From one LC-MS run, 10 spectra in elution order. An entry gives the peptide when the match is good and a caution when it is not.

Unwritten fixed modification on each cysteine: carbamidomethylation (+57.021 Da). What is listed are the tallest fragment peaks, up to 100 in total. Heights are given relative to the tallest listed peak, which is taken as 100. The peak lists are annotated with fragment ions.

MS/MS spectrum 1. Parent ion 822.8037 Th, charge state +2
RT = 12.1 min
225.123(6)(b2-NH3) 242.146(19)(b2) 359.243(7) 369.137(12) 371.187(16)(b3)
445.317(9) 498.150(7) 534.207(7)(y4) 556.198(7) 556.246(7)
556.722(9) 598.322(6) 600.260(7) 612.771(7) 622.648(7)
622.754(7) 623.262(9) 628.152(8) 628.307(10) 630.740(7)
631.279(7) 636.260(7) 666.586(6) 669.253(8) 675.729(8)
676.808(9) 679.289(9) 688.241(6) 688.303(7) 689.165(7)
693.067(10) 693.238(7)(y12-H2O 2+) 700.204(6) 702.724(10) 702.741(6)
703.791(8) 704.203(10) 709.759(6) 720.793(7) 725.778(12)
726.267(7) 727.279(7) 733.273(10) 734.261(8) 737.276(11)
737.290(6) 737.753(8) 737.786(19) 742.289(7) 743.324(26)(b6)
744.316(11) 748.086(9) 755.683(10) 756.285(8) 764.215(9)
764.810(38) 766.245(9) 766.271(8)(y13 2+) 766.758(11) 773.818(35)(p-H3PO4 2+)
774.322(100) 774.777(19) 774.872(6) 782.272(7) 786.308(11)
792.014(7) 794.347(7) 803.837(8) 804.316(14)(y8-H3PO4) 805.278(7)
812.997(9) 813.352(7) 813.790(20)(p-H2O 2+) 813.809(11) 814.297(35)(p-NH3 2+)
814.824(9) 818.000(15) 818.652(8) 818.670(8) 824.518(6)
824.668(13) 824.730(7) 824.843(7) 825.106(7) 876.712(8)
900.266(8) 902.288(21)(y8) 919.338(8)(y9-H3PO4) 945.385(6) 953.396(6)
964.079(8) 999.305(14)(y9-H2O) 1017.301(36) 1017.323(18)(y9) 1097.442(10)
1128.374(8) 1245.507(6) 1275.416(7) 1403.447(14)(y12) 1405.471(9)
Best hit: LQEEQDGGSS(+79.97)DEDR (low, 55%); else LQEEQDGGS(+79.97)SDEDR (very low, 30%)
The fragments leave the site open.
From protein: Probable ATP-dependent RNA helicase DHX34 (DHX34, Q14147)
Position in protein: 741-754

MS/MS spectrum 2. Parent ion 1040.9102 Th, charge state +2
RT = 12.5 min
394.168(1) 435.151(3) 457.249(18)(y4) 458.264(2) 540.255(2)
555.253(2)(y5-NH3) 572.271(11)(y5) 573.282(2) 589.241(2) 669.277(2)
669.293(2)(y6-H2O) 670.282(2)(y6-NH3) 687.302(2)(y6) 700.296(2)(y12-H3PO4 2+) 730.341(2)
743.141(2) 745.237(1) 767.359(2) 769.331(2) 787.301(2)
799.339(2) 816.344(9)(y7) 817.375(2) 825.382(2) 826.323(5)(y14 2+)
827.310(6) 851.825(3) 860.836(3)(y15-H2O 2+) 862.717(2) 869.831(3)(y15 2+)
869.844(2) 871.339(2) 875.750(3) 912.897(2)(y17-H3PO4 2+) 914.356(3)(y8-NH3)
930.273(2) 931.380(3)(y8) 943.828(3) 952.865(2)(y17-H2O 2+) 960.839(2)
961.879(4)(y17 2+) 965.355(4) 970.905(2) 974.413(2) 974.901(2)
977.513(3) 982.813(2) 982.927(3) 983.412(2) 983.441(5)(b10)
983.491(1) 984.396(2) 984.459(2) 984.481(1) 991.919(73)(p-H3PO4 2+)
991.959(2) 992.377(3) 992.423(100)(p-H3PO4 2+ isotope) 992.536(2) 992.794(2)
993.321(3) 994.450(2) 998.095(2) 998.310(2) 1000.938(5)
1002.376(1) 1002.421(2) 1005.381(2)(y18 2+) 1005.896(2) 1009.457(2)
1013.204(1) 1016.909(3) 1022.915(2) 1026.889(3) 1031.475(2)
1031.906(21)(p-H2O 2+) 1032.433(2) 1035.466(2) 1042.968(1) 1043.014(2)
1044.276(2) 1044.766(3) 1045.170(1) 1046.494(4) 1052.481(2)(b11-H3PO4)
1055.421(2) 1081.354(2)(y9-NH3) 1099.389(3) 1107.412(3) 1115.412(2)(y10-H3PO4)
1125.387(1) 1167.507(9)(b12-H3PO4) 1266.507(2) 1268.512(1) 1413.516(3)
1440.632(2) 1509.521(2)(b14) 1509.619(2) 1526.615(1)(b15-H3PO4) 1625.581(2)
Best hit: ASPSSPGRQDS(+79.97)DEDDGPQR (very high, 99%)
Formula: C77H122N27O39P
Share of listed intensity explained: 64%
Cleavages seen: 10 of 18
From protein: Tight junction protein ZO-3 (TJP3, O95049)
Position in protein: 102-120

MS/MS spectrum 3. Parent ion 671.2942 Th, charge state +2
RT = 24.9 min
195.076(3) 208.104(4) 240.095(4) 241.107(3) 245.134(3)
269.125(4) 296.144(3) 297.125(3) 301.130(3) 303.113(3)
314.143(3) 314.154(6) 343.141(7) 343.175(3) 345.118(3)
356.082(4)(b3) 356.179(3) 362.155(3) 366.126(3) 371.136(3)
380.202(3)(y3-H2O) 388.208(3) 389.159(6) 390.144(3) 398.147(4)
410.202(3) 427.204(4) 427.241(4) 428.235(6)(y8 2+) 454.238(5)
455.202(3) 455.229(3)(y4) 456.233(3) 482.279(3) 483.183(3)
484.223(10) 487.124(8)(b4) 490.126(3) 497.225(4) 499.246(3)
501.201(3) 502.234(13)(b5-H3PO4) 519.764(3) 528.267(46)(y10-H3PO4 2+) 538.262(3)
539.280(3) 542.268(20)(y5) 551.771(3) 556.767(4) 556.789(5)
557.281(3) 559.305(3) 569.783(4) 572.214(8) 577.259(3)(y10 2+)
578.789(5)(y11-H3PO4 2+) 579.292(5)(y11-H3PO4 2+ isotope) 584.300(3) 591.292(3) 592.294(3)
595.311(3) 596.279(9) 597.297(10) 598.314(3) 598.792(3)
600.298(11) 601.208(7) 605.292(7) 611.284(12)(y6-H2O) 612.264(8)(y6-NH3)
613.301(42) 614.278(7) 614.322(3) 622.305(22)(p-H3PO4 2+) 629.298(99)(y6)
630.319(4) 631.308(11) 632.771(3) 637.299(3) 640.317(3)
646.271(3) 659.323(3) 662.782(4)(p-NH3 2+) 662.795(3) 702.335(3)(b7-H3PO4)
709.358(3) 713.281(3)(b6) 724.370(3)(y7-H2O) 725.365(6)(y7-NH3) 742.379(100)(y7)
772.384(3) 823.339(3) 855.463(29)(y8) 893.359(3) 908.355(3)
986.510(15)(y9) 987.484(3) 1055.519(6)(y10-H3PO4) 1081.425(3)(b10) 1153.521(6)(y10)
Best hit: STS(+79.97)MLISSGHNK (very high, 99%)
Formula: C51H89N16O22PS
Share of listed intensity explained: 56%
Cleavages seen: 8 of 11
From protein: DmX-like protein 1 (DMXL1, Q9Y485)
Position in protein: 572-583

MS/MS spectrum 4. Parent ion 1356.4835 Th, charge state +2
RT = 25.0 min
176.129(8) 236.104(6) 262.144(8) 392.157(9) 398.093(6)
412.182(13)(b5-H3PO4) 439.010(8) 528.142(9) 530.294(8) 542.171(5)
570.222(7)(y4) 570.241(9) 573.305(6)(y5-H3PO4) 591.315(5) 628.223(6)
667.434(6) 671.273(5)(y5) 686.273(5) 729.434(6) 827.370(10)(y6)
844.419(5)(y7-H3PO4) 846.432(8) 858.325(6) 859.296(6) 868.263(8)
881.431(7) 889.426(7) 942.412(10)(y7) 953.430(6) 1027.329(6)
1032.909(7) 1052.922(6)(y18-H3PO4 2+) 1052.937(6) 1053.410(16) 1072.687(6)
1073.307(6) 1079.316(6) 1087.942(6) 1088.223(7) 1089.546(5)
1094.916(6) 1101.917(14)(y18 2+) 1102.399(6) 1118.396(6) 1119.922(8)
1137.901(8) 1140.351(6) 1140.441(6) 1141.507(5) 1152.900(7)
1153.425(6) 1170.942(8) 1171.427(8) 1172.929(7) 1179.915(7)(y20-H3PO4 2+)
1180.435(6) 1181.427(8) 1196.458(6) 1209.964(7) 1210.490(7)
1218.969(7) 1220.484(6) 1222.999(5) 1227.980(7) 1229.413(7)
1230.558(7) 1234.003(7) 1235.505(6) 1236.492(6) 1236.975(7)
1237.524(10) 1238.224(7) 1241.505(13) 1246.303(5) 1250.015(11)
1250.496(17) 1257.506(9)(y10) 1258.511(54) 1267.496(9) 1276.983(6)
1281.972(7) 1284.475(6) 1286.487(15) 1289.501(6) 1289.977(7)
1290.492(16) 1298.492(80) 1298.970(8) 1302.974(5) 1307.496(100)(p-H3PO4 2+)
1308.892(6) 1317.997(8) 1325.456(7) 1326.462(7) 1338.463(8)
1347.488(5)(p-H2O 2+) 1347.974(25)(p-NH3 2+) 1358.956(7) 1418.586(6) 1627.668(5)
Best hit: GPTSS(+79.97)PCEEEGDEGEEDRTS(+79.97)DLR (moderate, 75%); else GPTSS(+79.97)PCEEEGDEGEEDRT(+79.97)SDLR (very low, 10%); else other (very low, 15%)
The fragments leave the site open.
From protein: Zinc finger CCCH domain-containing protein 18 (ZC3H18, Q86VM9)
Position in protein: 91-113

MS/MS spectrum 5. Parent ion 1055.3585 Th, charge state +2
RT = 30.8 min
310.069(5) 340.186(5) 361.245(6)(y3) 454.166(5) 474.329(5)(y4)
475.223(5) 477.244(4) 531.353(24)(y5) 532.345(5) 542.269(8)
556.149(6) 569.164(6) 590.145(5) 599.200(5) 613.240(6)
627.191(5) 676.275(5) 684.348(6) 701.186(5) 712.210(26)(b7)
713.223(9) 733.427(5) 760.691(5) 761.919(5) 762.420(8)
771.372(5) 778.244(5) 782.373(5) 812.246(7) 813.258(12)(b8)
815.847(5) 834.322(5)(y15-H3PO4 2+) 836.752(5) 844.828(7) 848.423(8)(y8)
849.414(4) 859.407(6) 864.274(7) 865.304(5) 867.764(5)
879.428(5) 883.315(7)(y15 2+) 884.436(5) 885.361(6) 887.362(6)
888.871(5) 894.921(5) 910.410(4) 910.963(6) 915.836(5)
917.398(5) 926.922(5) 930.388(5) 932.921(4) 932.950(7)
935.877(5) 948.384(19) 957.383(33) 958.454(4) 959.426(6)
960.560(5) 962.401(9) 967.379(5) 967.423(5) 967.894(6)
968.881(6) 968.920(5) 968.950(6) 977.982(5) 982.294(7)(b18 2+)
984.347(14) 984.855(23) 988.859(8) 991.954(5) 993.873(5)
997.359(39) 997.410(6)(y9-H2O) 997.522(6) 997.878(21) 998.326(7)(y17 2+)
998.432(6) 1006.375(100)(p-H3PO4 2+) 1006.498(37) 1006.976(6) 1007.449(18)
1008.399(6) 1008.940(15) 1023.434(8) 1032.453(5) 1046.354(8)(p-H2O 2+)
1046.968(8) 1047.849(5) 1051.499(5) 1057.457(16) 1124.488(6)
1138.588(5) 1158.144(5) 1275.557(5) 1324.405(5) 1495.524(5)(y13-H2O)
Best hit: GGDDHDDTS(+79.97)DS(+79.97)DSDGLTLK (moderate, 70%); else GGDDHDDTSDS(+79.97)DS(+79.97)DGLTLK (very low, 15%); else GGDDHDDTS(+79.97)DSDS(+79.97)DGLTLK (very low, 15%)
The fragments leave the site open.
From protein: Death-inducer obliterator 1 (DIDO1, Q9BTC0)
Position in protein: 144-162

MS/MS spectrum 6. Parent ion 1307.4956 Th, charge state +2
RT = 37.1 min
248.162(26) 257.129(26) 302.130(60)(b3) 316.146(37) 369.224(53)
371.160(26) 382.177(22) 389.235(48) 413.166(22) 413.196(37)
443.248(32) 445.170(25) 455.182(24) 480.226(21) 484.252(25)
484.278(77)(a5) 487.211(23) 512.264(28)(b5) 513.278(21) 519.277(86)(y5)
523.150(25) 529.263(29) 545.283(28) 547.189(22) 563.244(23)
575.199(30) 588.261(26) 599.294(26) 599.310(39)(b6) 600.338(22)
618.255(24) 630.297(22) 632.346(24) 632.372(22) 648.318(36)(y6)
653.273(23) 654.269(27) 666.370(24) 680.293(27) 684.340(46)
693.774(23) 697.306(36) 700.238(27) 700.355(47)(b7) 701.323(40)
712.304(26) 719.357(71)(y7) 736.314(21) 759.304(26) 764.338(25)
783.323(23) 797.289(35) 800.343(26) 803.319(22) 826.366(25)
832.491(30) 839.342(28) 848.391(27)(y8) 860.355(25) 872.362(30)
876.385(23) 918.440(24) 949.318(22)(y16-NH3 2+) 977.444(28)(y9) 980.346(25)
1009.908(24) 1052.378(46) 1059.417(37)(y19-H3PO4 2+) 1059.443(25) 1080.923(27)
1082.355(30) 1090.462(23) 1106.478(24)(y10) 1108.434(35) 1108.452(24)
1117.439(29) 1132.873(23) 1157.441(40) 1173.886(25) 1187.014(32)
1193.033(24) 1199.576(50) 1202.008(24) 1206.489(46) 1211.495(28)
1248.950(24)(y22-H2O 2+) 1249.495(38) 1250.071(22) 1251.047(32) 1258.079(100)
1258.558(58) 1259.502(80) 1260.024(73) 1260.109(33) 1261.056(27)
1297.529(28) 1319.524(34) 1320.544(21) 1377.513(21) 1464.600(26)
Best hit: VSDPISTSES(+79.97)S(+79.97)EEEEEAEAETAK (very low, 25%); else VSDPISTS(+79.97)ESS(+79.97)EEEEEAEAETAK (very low, 20%); else VSDPISTS(+79.97)ES(+79.97)SEEEEEAEAETAK (very low, 15%); else VSDPIS(+79.97)TSESS(+79.97)EEEEEAEAETAK (very low, 10%); else other (very low, 30%)
The fragments leave the site open.

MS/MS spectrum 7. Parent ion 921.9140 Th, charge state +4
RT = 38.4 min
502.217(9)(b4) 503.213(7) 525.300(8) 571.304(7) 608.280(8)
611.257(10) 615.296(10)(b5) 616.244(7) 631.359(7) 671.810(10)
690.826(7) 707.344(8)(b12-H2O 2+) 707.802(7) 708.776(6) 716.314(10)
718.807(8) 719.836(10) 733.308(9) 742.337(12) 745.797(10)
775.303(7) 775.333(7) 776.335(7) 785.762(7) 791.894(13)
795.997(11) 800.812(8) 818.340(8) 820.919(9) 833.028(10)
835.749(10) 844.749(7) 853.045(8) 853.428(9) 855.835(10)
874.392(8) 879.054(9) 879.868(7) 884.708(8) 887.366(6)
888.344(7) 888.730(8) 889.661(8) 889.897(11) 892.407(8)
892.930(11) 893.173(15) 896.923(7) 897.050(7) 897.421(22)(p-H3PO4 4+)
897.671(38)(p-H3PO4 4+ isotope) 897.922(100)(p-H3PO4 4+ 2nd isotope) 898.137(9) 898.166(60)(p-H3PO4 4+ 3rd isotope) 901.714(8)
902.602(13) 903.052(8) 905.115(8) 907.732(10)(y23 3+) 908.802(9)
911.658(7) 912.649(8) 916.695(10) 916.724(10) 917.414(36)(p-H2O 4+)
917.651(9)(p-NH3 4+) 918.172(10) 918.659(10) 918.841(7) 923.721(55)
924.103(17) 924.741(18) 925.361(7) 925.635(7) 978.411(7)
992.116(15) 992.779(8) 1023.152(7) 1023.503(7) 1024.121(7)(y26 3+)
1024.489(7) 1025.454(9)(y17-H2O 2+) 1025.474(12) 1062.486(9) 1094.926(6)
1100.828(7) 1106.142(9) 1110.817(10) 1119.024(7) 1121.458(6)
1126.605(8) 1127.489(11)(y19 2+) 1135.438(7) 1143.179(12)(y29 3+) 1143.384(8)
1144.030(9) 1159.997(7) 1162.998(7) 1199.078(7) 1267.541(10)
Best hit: EKEDLHPDPEIQSVKDETFGEY(+79.97)SDSDEKPLK (low, 60%); else other (low, 40%)

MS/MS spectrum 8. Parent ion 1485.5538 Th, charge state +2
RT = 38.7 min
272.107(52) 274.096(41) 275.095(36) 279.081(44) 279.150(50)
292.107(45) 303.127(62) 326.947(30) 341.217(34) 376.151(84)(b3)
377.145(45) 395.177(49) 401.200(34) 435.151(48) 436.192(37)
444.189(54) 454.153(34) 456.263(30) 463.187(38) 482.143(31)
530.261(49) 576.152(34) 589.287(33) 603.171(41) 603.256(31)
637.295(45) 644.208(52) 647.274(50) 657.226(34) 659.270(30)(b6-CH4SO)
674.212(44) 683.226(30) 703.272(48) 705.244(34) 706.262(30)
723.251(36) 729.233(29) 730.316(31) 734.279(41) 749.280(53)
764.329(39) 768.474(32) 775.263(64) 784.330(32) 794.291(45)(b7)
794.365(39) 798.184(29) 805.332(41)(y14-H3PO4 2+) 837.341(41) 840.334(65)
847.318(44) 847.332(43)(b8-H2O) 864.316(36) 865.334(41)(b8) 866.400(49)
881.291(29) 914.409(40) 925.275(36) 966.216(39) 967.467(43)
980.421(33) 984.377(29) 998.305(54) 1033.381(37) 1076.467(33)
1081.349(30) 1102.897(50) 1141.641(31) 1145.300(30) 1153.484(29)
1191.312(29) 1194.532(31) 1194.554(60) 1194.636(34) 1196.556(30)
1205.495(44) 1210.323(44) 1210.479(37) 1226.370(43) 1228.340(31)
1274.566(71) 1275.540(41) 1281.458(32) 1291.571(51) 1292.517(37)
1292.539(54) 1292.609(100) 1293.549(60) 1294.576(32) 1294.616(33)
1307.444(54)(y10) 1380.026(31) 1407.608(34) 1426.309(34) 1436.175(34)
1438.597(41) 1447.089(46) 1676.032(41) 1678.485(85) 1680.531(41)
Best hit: VEM(+15.99)MSEAALNGNGDDLNNYDS(+79.97)DDQEK (low, 45%); else VEMM(+15.99)SEAALNGNGDDLNNYDS(+79.97)DDQEK (very low, 10%); else other (low, 45%)
The fragments leave the site open.

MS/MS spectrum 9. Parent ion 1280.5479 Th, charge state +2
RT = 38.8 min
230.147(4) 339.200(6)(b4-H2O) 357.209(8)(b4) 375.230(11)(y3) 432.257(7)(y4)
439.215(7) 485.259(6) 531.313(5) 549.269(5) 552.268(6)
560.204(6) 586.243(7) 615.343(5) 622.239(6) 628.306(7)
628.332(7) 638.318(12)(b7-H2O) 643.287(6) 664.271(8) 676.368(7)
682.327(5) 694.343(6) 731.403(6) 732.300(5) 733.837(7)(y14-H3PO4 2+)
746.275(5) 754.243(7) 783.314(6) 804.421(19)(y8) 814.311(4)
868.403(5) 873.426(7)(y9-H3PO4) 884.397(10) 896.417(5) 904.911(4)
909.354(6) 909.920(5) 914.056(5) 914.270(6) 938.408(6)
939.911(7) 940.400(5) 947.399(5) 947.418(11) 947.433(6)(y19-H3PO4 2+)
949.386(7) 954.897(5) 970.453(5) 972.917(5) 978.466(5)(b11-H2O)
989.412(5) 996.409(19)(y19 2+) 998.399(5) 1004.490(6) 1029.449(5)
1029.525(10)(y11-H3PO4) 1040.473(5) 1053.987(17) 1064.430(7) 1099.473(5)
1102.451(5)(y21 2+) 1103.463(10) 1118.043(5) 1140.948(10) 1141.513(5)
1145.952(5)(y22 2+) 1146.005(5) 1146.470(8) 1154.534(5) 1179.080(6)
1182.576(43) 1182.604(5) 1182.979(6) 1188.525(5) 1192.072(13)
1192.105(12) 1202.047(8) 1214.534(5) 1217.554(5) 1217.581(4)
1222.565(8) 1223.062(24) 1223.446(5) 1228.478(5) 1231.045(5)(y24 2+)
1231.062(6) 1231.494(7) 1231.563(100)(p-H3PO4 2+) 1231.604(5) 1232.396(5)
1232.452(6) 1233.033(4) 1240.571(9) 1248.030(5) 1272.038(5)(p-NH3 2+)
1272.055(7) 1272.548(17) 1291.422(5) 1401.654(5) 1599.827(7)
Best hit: VGLSPDSPAGDRNS(+79.97)VGS(+79.97)EGSVGSIR (low, 60%); else VGLSPDS(+79.97)PAGDRNSVGS(+79.97)EGSVGSIR (very low, 20%); else VGLSPDSPAGDRNS(+79.97)VGSEGS(+79.97)VGSIR (very low, 5%); else other (very low, 15%)
The fragments leave the site open.
From protein: Caskin-2 (CASKIN2, Q8WXE0)
Position in protein: 390-414

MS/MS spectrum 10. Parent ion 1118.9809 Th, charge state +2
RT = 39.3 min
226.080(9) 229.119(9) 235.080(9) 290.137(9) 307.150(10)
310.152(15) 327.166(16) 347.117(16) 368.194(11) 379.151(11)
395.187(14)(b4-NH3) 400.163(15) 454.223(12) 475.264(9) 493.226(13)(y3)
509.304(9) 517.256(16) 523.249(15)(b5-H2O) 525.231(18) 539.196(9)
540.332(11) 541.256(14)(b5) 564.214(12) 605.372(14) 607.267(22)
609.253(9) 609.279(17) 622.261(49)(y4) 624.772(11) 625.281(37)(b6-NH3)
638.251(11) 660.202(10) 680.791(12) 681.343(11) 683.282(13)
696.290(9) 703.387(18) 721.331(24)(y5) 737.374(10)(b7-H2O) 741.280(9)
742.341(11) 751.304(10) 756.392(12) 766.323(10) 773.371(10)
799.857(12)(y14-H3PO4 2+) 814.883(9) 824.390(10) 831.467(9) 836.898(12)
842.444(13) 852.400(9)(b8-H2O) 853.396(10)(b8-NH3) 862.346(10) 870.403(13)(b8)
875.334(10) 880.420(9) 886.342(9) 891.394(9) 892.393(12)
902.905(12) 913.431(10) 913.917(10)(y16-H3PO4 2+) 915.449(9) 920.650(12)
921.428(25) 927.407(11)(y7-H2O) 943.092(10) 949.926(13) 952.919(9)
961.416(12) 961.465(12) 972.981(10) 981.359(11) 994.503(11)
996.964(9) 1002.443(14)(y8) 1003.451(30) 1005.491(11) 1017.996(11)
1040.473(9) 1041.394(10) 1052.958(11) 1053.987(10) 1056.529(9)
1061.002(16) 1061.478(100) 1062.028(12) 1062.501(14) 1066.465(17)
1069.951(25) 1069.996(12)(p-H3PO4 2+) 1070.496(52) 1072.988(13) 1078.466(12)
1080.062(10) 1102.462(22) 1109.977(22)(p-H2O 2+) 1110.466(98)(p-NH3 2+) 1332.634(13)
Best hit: QPSVETLDS(+79.97)PTGSHVEWCK (low, 50%); else QPSVETLDSPT(+79.97)GSHVEWCK (very low, 25%); else QPSVETLDSPTGS(+79.97)HVEWCK (very low, 10%)
The fragments leave the site open.
From protein: Phosphatidylinositol-3-phosphate phosphatase MTMR1 (MTMR1, Q13613)
Position in protein: 41-59

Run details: Material from Homo sapiens was analysed. Enzymatic digestion was performed using trypsin. Recorded on autoflex.